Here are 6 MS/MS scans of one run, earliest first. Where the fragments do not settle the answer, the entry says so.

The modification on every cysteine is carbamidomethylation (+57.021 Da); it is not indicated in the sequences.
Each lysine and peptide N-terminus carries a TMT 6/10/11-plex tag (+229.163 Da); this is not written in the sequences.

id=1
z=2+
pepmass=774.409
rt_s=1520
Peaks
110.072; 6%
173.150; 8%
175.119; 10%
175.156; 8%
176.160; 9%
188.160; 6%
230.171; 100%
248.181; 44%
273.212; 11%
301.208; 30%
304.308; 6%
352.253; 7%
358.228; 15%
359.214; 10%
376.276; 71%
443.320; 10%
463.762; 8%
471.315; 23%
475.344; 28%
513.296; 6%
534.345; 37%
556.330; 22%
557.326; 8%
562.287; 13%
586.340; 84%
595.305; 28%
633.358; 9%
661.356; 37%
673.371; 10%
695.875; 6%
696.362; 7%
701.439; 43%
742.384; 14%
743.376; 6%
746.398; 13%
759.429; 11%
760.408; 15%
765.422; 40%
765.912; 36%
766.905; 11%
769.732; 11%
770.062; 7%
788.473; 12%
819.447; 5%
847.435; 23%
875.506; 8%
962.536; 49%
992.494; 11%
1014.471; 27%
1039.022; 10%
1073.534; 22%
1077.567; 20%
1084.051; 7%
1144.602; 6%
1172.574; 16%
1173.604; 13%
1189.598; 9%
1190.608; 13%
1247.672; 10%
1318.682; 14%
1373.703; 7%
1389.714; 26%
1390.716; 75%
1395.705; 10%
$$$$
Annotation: none made
First choice: no confident match

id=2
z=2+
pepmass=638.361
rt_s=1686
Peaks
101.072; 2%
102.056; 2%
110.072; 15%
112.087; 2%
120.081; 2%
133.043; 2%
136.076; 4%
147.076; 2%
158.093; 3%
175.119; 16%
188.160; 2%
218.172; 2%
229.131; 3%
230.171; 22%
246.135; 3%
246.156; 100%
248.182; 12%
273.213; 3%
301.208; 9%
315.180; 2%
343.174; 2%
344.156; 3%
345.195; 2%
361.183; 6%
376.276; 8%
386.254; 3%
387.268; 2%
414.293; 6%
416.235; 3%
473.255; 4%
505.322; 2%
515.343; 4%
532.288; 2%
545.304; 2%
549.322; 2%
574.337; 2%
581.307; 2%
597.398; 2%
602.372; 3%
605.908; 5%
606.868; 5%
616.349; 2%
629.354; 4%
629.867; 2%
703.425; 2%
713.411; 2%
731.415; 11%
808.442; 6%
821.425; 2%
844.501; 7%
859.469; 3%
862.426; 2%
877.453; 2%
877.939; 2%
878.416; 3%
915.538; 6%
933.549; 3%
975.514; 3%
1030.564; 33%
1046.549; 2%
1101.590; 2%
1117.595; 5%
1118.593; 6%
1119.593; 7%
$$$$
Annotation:
  175.119 y(1) +R
  246.156 y(2) +A
  361.183 y(3) +N[+0.9840]
  545.304 y(5) +LA
  862.426 y(8) +TSE
  975.514 y(9) +L
  301.208 b(1) +A
  414.293 b(2) +L
  515.343 b(3) +T
  602.372 b(4) +S
  731.415 b(5) +E
  844.501 b(6) +L
  915.538 b(7) +A
  1030.564 b(8) +N[+0.9840]
  1101.590 b(9) +A
  158.093 y(1)-NH3
  229.131 y(2)-NH3
  343.174 y(3)-H2O
  344.156 y(3)-NH3
  713.411 b(5)-H2O
  273.213 a(1)
  703.425 a(5)
  629.354 prec-H2O^2+
  102.056 imm. E
  112.087 imm. R-NH3
  230.171 tag ion
First choice: ALTSELAN[+0.9840]AR
Confidence: 0.99

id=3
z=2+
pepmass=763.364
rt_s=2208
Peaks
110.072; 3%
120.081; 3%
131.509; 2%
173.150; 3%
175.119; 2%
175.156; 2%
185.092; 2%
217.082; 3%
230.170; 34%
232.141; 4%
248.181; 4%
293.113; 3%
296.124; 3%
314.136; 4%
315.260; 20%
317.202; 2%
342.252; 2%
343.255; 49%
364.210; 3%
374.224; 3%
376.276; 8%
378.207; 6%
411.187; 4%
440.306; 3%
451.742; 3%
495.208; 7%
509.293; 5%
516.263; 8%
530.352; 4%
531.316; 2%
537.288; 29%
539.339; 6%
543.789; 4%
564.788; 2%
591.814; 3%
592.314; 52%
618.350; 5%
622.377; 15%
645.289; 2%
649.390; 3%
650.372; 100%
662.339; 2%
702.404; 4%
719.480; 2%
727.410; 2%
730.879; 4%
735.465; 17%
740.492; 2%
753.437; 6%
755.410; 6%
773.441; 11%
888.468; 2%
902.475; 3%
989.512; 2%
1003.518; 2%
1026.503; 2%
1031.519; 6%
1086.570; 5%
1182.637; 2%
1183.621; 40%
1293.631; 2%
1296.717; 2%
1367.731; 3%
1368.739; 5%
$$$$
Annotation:
  495.208 y(4)
  531.316 b(3) +VAM
  618.350 b(4) +S
  755.410 b(5) +H
  378.207 b(5)^2+
  902.475 b(6) +F
  451.742 b(6)^2+
  1031.519 b(7) +E
  516.263 b(7)^2+
  564.788 b(8)^2+ +P
  293.113 y(2)-H2O
  727.410 a(5)
  1003.518 a(7)
  110.072 imm. H
  120.081 imm. F
  230.170 tag ion
First choice: VAMSHFEPSEY
Confidence: 0.70

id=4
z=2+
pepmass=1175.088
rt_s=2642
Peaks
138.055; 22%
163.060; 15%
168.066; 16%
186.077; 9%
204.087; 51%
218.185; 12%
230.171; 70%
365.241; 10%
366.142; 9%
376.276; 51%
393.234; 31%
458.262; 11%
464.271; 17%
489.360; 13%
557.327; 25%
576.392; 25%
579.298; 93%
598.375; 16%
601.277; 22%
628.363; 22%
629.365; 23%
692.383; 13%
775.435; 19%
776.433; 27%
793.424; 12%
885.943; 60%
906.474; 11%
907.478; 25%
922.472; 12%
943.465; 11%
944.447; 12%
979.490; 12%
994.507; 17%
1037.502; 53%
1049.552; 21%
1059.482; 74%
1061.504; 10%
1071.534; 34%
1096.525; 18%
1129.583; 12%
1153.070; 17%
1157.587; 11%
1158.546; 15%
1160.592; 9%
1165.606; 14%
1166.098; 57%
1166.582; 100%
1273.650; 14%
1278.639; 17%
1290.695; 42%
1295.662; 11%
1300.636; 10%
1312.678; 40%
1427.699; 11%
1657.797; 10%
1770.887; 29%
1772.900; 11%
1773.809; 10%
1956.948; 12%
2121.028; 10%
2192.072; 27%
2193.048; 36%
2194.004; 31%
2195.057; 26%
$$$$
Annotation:
  376.276 y(1) +K
  489.360 y(2) +L
  576.392 y(3) +S
  1049.552 y(7)
  1290.695 y(9) +QL
  1427.699 y(10) +D[+21.9819]
  1657.797 y(12) +TE
  1770.887 y(13) +L
  885.943 y(13)^2+
  943.465 y(14)^2+ +D
  1956.948 y(15) +A
  393.234 b(1) +Y
  464.271 b(2) +A
  579.298 b(3) +D
  692.383 b(4) +L
  793.424 b(5) +T
  922.472 b(6) +E
  1059.482 b(7) +D[+21.9819]
  1300.636 b(9) +QL
  365.241 a(1)
  1166.582 prec-NH3^2+
  230.171 tag ion
First choice: YADLTEDQLPSCESLK with a sodium ion in place of a proton (+21.982 Da); the site is not settled
Confidence: 0.90

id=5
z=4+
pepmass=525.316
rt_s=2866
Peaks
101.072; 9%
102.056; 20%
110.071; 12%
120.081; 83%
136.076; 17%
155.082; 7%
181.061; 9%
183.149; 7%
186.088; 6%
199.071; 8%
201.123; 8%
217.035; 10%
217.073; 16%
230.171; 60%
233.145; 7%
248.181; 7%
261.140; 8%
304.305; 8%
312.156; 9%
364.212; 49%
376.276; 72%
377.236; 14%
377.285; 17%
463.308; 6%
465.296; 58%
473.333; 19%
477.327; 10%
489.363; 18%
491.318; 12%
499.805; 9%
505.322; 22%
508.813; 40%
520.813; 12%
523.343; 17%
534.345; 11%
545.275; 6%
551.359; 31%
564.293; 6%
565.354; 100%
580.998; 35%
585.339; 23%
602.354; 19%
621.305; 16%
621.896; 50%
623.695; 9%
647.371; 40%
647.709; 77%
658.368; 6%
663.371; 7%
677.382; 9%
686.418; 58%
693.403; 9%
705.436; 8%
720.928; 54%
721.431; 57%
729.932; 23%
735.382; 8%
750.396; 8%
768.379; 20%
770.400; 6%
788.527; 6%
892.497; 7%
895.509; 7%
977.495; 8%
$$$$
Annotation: none made
First choice: unidentified

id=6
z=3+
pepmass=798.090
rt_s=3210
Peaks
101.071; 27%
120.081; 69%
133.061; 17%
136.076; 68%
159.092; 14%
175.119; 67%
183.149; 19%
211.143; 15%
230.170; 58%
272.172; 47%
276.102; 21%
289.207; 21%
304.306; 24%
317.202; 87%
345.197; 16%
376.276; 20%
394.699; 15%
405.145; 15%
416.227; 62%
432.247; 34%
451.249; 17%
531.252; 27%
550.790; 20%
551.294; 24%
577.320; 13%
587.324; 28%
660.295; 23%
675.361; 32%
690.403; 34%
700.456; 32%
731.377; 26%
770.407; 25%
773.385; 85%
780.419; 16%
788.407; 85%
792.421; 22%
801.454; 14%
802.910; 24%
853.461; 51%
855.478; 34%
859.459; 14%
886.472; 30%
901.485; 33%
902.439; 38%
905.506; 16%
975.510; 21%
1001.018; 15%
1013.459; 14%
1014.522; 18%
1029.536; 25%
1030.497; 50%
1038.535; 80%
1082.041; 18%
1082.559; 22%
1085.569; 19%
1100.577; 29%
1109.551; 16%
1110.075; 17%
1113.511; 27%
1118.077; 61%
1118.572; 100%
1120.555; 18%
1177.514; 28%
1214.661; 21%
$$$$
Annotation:
  175.119 y(1) +R
  675.361 y(6)
  770.407 y(14)^2+
  1038.535 y(18)^2+
  317.202 b(1) +S
  577.320 b(3) +PY
  690.403 b(4) +L
  853.461 b(5) +Y
  1029.536 y(18)-H2O^2+
  289.207 a(1)
  792.421 prec-NH3^3+
  101.071 imm. Q
  120.081 imm. F
  136.076 imm. Y
  230.170 tag ion
First choice: SPYLYPLYGLGELPQGFAR plus a sodium ion in place of a proton (+21.982 Da), site not determined
Confidence: 0.40

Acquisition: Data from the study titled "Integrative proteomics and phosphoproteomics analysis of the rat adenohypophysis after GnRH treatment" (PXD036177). Organism of origin: Rattus norvegicus. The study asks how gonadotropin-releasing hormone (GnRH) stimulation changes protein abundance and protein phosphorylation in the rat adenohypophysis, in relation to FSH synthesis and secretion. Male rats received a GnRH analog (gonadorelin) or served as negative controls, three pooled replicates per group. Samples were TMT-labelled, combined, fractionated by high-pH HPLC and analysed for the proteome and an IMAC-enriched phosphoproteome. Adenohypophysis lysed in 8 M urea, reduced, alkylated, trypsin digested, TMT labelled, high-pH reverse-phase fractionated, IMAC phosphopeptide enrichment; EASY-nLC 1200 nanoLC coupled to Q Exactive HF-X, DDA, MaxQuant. Conditions of this sample: material: adenohypophysis; multiplexed conditions: negative control and GnRH (gonadorelin) treated. Proteolytic enzyme: trypsin. How were the ions fragmented? By HCD.